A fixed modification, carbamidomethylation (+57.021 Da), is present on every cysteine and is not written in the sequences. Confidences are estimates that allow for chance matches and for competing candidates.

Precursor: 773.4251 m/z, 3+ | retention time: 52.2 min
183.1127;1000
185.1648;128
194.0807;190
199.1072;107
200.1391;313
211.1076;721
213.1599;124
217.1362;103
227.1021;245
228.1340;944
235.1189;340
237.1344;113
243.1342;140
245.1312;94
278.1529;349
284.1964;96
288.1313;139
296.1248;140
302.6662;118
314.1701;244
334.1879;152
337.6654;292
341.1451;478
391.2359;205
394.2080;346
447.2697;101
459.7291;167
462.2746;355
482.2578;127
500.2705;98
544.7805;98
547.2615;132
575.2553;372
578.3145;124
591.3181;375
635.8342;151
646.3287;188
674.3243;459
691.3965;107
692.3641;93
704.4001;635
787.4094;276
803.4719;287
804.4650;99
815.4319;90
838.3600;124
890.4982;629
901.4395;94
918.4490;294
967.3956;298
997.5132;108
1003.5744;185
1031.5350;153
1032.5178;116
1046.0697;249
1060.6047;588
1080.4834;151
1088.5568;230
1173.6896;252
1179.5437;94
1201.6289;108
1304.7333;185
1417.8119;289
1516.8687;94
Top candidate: LNPENPHVLMLGLSVLEALMK, probability 99%
Modified residues: none
Theoretical neutral mass: 2317.2538 Da
Error: -0.1 ppm
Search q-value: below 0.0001
Source protein: Hepatocyte growth factor-regulated tyrosine kinase substrate (A0A068Y9X2)
Position in protein: 52-72
Residues the ladder does not order: L1-N2, P3-H7, M20-K21
Interpreted peaks: 185.1648 = VL-CO internal, 199.1072 = PE-CO internal, 200.1391 = a2, 211.1076 = b2-NH3, 213.1599 = VL internal, 217.1362 = LM-CO internal, 227.1021 = PE internal, 228.1340 = b2, 235.1189 = PH internal, 237.1344 = HV internal, 243.1342 = LE internal, 245.1312 = LM internal, 278.1529 = y2, 284.1964 = LGL internal, 314.1701 = LEA internal, 334.1879 = PHV internal, 341.1451 = NPE internal, 391.2359 = y3, 447.2697 = PHVL internal, 462.2746 = y4, 575.2553 = PENPH internal, 578.3145 = PHVLM internal, 591.3181 = y5, 674.3243 = PENPHV internal, 691.3965 = PHVLML internal, 704.4001 = y6, 803.4719 = y7, 890.4982 = y8, 901.4395 = b8, 997.5132 = b9-NH3, 1003.5744 = y9, 1046.0697 = y19++, 1060.6047 = y10, 1173.6896 = y11, 1304.7333 = y12, 1417.8119 = y13, 1516.8687 = y14

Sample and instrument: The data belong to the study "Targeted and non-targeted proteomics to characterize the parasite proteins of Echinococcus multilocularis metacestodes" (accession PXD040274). The biological material was derived from Echinococcus multilocularis. Sample details: material: metacestode vesicle tissue; method: nanoLC C18, Q Exactive, data-dependent label-free. Peptides were produced with trypsin as the protease. Tandem mass spectra were obtained by HCD.